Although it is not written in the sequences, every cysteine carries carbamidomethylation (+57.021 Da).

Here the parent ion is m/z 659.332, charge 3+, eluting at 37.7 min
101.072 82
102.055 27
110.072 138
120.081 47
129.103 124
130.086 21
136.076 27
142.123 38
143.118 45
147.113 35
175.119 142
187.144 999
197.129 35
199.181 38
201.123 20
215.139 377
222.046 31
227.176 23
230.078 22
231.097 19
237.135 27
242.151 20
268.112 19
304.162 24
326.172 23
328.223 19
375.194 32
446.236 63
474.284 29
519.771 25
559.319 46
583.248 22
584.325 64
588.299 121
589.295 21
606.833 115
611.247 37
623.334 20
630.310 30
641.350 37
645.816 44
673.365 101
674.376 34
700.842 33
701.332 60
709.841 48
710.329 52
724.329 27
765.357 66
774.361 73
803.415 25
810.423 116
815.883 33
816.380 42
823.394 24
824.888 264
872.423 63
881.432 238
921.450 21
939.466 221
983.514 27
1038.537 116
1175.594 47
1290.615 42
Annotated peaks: y1 (175.12), y2 (304.16), y4 (446.24), y5 (559.32), y6 (673.37), y7 (810.42), y8 (939.47), y9 (1038.54), y9²⁺ (519.77), y10 (1175.59), y10²⁺ (588.30), y11 (1290.62), y11²⁺ (645.82), y12²⁺ (709.84), y13²⁺ (774.36), y14²⁺ (824.89), y15²⁺ (881.43), b2 (215.14), b3 (328.22), y8-H2O (921.45), y12-H2O²⁺ (700.84), y12-NH3²⁺ (701.33), y13-H2O²⁺ (765.36), y14-H2O²⁺ (815.88), y14-NH3²⁺ (816.38), y15-H2O²⁺ (872.42), b2-H2O (197.13), a2 (187.14), internal LL-CO (199.18), internal LL (227.18), internal TE (231.10), internal HV (237.14), imm Q (101.07), imm E (102.06), imm H (110.07)
Match: TLLTEQDHVEHNLAAER
Conf.: 0.99
Alternatives: none found
Formula: C83H134N26O30; Calculated monoisotopic mass: 1974.9759 Da; Protein match: Acetyl-coenzyme A thioesterase (ACOT12, Q8WYK0); Location: 127-143; Species: Homo sapiens; Precursor neutral mass: 1974.974 Da

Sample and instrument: The sample analysed here came from Homo sapiens. Sample conditions: material: liver tissue; method: LC-MS/MS, Q Exactive HF. Fragmentation was carried out by HCD.